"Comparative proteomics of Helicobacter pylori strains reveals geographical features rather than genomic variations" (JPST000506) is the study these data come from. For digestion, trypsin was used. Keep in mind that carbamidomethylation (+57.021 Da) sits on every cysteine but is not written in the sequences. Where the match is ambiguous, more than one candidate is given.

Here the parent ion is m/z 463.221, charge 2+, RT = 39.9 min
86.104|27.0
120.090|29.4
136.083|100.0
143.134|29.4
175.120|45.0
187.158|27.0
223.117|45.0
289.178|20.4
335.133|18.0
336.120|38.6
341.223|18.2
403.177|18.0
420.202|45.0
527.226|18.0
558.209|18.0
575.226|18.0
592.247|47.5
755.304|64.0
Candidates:
* GLYGDMNR 99%
Modifications: none
Elemental formula: C38H60N12O13S
Calculated monoisotopic mass: 924.4124 Da
Explained intensity: 44%
Bonds covered: 4 of 7
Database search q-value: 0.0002
Order not fixed by the main ion series: G1-L2, G4-D5, M6-N7
Peak labels: 175.120 [y(1)]; 420.202 [y(3)]; 592.247 [y(5)]; 755.304 [y(6)]; 403.177 [y(3)-17]; 575.226 [y(5)-17]; 336.120 [int YGD]